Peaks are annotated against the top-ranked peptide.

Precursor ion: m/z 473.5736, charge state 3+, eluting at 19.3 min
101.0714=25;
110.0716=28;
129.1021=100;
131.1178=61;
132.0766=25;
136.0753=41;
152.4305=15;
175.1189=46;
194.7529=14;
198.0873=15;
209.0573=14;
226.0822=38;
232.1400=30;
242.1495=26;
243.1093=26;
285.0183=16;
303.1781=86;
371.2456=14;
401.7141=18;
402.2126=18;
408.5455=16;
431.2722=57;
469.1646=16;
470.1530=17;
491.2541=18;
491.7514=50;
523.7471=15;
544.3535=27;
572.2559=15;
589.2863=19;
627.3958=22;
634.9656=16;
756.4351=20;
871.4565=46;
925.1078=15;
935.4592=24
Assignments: 175.1189 [y1 +R]; 232.1400 [y2 +G]; 303.1781 [y3 +A]; 431.2722 [y4 +K]; 544.3535 [y5 +I]; 935.4592 [y8 +DEM[Oxidation]]; 589.2863 [y10^2+ +NQ]; 242.1495 [b2 +IQ]; 627.3958 [y6-CH4SO]; 756.4351 [y7-CH4SO]; 401.7141 [y7-H2O^2+]; 871.4565 [y8-CH4SO]; 523.7471 [y9-NH3^2+]; 101.0714 [Imm-Q]; 402.2126 [y7-H2O^2+ isotope]
Candidate sequences:
1. IQNQDEM[Oxidation]IKAGR - high, 85%
2. IQNQDEM[Oxidation]LKAGR - very low, 15%
The I/L forms fit the peaks equally well.
Formula: C57H99N19O21S
Calculated monoisotopic mass: 1417.6984 Da
Precursor error: +0.4 ppm
Stretches of unproven order: I1-Q2, N3-Q4, D5-M7

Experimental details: Biological source: Arabidopsis thaliana. Sample details: treatment: bait: anti-FLAG immunoprecipitation; extract: anti-FLAG immunoprecipitate. Proteins were cut into peptides with trypsin. Acquisition details: instrument Q Exactive, fragmentation HCD.